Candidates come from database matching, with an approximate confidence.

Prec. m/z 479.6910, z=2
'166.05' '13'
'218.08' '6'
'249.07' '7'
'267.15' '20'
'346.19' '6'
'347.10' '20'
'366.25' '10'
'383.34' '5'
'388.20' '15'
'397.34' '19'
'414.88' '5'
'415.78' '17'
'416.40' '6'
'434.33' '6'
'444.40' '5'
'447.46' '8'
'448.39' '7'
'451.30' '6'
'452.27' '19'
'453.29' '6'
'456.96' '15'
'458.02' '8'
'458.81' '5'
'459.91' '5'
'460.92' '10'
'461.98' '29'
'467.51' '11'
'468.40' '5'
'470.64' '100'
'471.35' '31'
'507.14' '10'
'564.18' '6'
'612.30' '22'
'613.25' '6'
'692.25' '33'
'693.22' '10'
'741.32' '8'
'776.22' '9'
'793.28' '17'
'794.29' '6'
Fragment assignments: 166.05 y(1); 267.15 y(2); 452.27 y(4); 612.30 y(5); 741.32 y(6); 218.08 b(2); 347.10 b(3); 507.14 b(4); 564.18 b(5); 692.25 b(6); 793.28 b(7); 397.34 b(7) 2+; 249.07 y(2)-H2O; 434.33 y(4)-H2O; 776.22 b(7)-NH3; 470.64 precursor-H2O 2+; 453.29 y(4) 13C; 613.25 y(5) 13C; 693.22 b(6) 13C; 794.29 b(7) 13C
What it could be: {"C(+57.02)GEC(+57.02)GKTF": "very strong, 99%"}
Modifications: carbamidomethylation on C1 and carbamidomethylation on C4; Calculated mass: 957.3684 Da; Error: -1.0 ppm; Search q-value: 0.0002; Peptide ends: one end was not made by the enzyme; Order taken from the database: C1-G2

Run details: Recorded for this sample: run type: standard; material: synthetic tryptic peptide pool. These are CID spectra acquired on Orbitrap Fusion ETD. The fragment scans are low resolution (about ±0.5 m/z). The peptides are synthetic standards.